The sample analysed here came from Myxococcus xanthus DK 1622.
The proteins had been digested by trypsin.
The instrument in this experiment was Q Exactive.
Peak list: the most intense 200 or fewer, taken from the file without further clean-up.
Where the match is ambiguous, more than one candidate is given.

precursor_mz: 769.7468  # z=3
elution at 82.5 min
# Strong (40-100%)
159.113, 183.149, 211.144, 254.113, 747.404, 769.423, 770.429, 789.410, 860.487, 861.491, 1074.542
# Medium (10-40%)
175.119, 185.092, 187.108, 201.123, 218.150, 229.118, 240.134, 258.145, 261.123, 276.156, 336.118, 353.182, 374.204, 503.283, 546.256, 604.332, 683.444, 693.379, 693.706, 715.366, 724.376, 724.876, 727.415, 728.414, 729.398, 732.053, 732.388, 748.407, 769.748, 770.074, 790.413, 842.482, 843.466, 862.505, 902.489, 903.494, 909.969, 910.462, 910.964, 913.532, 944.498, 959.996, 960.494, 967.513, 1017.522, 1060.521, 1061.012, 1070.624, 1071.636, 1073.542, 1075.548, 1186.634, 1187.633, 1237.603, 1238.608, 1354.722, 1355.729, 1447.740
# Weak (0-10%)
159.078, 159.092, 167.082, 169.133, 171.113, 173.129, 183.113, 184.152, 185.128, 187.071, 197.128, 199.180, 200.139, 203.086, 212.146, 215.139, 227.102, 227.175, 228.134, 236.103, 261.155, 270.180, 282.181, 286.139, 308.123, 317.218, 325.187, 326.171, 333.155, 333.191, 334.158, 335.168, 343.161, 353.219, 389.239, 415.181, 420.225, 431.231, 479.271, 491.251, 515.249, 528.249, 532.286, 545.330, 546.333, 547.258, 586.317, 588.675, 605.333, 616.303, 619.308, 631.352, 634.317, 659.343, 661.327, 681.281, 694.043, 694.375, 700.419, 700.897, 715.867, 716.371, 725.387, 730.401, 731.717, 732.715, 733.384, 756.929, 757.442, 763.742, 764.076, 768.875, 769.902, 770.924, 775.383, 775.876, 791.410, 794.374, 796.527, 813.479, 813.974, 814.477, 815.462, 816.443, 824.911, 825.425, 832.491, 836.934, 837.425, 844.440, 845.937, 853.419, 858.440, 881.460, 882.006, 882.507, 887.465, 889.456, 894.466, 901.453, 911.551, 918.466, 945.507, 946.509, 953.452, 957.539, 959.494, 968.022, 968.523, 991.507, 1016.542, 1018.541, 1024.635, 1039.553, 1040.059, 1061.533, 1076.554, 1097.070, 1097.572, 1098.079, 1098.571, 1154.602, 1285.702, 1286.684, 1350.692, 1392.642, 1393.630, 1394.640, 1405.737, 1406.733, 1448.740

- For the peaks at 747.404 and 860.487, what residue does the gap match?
  A difference of 113.083 is observed; it matches leucine or isoleucine (L/I), residue mass 113.084.

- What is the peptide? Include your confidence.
  1. KQFETLIPLYGDLGQTGEVAK	very strong

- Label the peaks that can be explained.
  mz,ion
860.487,b_7
789.410,y_8
1074.542,y_11
183.149,IP-CO internal
159.113,y_3(2+)
211.144,IP internal
861.491,b_7 M+1
747.404,b_6
1237.603,y_12
604.332,y_6
546.256,PLYGD internal
769.748,prec(3+)
732.388,y_7
790.413,y_8 M+1
1070.624,b_9
1075.548,y_11 M+1
902.489,y_9
1238.608,y_12 M+1
724.376,y_14(2+)
218.150,y_2
336.118,YGD internal
503.283,y_5
1017.522,y_10
748.407,b_6 M+1
843.466,b_7-NH3
229.118,DL internal
842.482,b_7-H2O
201.123,y_2-NH3
374.204,b_6(2+)
240.134,b_2-NH3
1071.636,b_9 M+1
903.494,y_9 M+1
715.366,y_7-NH3
1447.740,y_14
729.398,b_6-H2O
724.876,y_14(2+) M+1
317.218,y_3
199.180,LI-CO internal
634.317,b_5
832.491,a_7
1448.740,y_14 M+1
187.071,GE internal
286.139,GDL internal
605.333,y_6 M+1
547.258,PLYGD internal M+1
619.308,y_12(2+)
215.139,TL internal
1350.692,y_13
586.317,y_6-H2O
171.113,LG internal
957.539,b_8
184.152,IP-CO internal M+1
491.251,FETL internal
730.401,b_6-H2O M+1
200.139,y_2-H2O
197.128,TL-H2O internal
159.078,TG internal
763.742,prec-H2O(3+)
764.076,prec-H2O(3+) M+1
1406.733,b_12 M+1
227.175,LI internal
791.410,y_8 M+2
479.271,b_8(2+)
1076.554,y_11 M+2
1405.737,b_12
716.371,y_7-NH3 M+1
659.343,PLYGDL internal
431.231,PLYG internal
616.303,b_5-H2O
894.466,b_16-NH3(2+)
212.146,IP internal M+1
343.161,GDLG internal

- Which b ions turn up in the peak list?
  b5, b6, b7, b8, b9 and b12.

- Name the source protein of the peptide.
  Tetratricopeptide repeat protein (MXAN_4959, Q1D2K8), residues 258 to 278.

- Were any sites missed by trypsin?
  Yes; the enzyme missed 1, after K1.